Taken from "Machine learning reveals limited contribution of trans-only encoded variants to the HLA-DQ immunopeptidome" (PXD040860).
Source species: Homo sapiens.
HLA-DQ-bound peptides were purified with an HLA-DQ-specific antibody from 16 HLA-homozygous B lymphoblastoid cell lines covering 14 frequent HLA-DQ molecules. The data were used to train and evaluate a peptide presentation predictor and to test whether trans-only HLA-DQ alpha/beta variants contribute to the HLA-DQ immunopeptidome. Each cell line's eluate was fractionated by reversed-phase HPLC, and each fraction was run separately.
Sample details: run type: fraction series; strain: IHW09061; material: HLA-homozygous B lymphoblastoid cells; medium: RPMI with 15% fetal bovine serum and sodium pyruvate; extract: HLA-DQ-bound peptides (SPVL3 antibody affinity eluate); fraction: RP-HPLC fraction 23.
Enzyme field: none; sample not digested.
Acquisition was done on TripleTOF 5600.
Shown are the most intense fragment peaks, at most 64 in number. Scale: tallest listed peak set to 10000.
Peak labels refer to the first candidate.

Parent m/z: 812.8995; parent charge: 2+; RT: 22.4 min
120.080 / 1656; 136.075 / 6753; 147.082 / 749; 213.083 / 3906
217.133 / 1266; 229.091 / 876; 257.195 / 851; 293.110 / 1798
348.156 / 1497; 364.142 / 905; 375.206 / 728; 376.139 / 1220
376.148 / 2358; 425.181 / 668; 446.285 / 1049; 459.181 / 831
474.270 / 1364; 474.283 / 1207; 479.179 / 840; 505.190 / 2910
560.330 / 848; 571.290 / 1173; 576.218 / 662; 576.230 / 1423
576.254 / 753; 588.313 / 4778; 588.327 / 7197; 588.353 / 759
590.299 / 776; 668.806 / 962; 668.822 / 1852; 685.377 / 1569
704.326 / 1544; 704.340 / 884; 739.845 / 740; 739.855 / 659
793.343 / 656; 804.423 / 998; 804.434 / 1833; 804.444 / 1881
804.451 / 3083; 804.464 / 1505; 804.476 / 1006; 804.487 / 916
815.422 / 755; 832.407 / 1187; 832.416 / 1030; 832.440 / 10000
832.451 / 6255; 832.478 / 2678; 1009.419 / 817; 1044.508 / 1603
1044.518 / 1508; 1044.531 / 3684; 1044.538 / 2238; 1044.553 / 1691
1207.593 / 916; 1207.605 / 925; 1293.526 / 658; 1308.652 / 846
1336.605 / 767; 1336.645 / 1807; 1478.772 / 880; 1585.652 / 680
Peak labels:
793.343,y8
474.283,b4
588.327,b5 +N
685.377,b6 +P
832.451,b7 +F
1044.531,b9 +PD
1207.593,b10 +Y
1336.645,b11 +E
668.822,b11++
704.340,b12++ +A
739.855,b13++ +A
815.422,b7-NH3
560.330,a5
804.451,a7
479.179,internal-DYEA
576.230,internal-PDYEA
120.080,imm(F)
136.075,imm(Y)
Candidate: RAFVNPFPDYEAAAG 0.99
Modifications: none; Elemental formula: C75H105N19O22; Calculated monoisotopic mass: 1623.7682 Da; Backbone bonds with an ion: 9 of 14; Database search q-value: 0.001; Protein's organism: Homo sapiens; Observed mass: 1623.784 Da